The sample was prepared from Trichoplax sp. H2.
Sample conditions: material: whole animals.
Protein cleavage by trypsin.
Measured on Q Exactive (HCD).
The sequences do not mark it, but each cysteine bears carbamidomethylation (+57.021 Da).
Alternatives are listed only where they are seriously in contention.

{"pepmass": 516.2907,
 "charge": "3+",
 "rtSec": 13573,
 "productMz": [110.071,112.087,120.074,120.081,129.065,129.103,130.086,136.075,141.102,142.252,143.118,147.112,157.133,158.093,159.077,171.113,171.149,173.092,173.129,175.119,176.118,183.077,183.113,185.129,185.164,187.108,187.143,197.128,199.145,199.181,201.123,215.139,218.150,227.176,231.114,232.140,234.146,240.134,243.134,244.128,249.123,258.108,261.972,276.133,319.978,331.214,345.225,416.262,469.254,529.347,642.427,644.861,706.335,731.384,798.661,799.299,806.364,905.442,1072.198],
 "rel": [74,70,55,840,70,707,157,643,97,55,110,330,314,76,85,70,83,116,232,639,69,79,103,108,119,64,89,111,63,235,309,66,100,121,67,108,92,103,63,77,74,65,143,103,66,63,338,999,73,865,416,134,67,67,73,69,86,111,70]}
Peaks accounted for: 175.119 y1 | 232.140 y2 | 345.225 y3 | 416.262 y4 | 529.347 y5 | 642.427 y6 | 806.364 b7 | 905.442 b8 | 158.093 y1-NH3 | 183.077 b2-NH3 | 143.118 int. IG-CO | 157.133 int. LA-CO | 171.113 int. IG | 173.129 int. TV-CO | 183.113 int. TV-H2O | 185.129 int. LA | 199.181 int. LL-CO | 201.123 int. TV | 227.176 int. LL | 244.128 int. DK | 112.087 immonium R-NH3 | 120.081 immonium F
First choice: AQDKFDTVLLAIGR
ID confidence: 99%
Mods: none
Chemical formula: C69H115N19O21
Calculated monoisotopic mass: 1545.8515 Da
Precursor mass error: -0.8 ppm
Matched intensity: 58%
Bonds covered: 7 of 13
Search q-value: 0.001
Neutral mass: 1545.850 Da